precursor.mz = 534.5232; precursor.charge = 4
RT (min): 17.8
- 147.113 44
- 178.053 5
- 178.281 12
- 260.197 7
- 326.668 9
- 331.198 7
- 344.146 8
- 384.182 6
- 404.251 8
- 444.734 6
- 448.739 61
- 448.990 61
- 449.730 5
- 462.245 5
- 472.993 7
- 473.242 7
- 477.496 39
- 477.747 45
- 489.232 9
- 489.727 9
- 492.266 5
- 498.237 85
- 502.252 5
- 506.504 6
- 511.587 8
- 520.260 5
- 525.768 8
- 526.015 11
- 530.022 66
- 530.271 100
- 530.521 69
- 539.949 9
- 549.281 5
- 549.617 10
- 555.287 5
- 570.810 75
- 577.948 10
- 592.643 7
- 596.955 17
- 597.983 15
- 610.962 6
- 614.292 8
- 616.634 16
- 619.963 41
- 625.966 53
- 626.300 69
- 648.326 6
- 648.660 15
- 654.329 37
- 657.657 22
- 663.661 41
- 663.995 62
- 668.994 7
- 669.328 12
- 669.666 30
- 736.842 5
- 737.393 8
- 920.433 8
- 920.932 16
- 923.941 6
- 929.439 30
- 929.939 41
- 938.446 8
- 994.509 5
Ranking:
* LDDHRSRDHRSNLEGSLK (90%)
Mods: none
Mass error: +0.4 ppm
Cleavages seen: 7 of 17
Protein: Chromodomain-helicase-DNA-binding protein 1 (CHD1, O14646)
Position in protein: 1607-1624
Species: Homo sapiens
Measured neutral mass: 2134.064 Da
Order not fixed by the main ion series: L1-D2, H4-D8, H9-E14
Assignments:
530.271,precursor-17^4+
498.237,b8^2+
570.810,y10^2+
530.521,precursor-17^4+ isotope
626.300,b16^3+ isotope
530.022,precursor-18^4+
663.995,b17^3+ isotope
448.990,y15^4+ isotope
448.739,y15^4+
625.966,b16^3+
477.747,y16^4+ isotope
147.113,y1
929.939,b16-17^2+
663.661,b17^3+
477.496,y16^4+
929.439,b16-18^2+
596.955,b15^3+
597.983,y15^3+
577.948,b14^3+
489.727,b8-17^2+
489.232,b8-18^2+
344.146,b3
404.251,y4
938.446,b16^2+
260.197,y2
736.842,b12-17^2+

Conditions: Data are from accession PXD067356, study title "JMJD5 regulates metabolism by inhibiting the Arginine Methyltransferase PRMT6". Species in the dataset: Homo sapiens and Mus musculus. Sample details: genotype: JMJD5 wild type. The enzyme used for digestion was trypsin. The spectra come from Orbitrap Fusion Lumos, and fragmentation was by HCD.